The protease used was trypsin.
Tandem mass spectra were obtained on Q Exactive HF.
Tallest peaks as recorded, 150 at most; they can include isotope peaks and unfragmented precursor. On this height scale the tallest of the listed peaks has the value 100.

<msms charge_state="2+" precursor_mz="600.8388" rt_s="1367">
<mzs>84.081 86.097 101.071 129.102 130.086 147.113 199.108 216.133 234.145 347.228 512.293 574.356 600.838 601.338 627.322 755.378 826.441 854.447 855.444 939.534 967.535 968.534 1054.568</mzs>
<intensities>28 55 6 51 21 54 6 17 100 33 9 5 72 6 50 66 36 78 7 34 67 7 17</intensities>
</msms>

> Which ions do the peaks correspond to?
imm(K-NH3) 84.081
imm(L/I) 86.097
imm(Q) 101.071
y1-H2O 129.102
y1-NH3 130.086
y1 147.113
y2-H2O 216.133
y2 234.145
y3 347.228
b4 512.293
y5 574.356
precursor^2 600.838
precursor^2 isotope 601.338
b5 627.322
b6 755.378
b7 854.447
b7 isotope 855.444
a8 939.534
b8 967.535
b8 isotope 968.534
b9 1054.568

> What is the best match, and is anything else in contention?
RLNQDQVLSK
Estimated probability: 99%

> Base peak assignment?
At m/z 234.145 the ion is y2, which denotes the last 2 residues (SK), charge 1+.